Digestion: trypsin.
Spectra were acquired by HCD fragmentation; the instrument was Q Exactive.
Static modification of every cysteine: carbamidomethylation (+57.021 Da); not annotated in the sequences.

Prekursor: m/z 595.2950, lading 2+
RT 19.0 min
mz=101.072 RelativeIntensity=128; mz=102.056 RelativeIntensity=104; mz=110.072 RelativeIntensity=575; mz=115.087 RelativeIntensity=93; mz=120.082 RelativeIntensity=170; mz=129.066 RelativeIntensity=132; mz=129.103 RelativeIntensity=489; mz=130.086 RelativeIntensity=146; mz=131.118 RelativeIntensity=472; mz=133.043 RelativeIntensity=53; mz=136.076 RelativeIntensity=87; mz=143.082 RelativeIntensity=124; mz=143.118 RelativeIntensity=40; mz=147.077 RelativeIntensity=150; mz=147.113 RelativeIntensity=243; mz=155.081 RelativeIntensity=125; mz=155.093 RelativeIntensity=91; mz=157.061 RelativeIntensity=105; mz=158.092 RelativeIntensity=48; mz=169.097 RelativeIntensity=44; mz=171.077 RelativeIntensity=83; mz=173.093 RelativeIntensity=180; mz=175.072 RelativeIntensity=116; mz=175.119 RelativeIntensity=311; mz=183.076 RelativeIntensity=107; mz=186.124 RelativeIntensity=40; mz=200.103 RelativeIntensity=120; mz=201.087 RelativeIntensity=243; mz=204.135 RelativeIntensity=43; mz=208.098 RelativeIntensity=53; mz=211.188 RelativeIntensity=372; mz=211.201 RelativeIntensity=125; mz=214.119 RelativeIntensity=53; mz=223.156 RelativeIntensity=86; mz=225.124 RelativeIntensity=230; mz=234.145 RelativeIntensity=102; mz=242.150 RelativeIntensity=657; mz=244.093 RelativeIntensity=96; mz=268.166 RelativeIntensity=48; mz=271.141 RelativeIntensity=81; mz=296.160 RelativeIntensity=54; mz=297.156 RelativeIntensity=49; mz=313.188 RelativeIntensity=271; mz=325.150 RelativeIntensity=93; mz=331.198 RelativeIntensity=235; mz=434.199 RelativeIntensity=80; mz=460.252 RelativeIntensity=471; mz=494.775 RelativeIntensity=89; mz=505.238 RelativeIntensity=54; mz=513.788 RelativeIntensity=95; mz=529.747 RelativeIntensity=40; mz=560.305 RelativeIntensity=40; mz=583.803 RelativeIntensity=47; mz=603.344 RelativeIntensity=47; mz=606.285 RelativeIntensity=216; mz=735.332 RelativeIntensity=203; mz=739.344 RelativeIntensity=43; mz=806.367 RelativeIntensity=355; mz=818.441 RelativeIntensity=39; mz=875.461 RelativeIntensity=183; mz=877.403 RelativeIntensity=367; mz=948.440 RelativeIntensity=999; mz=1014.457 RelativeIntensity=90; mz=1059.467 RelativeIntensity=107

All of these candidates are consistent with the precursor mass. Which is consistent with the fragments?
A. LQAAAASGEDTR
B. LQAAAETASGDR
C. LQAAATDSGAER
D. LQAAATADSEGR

LQAAAETASGDR, candidate B.

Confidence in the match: near certain
Ions assigned: 948.440 y10, 242.150 b2, 877.403 y9, 806.367 y8, 175.119 y1, 313.188 b3, 225.124 b2-NH3, 606.285 y6, 735.332 y7, 101.072 imm Q, 1059.467 y11-NH3, 102.056 imm E, 271.141 int(QAA), 434.199 y4, 505.238 y5, 296.160 b3-NH3, 214.119 int(AAA), 158.092 y1-NH3, 529.747 y11-H2O²⁺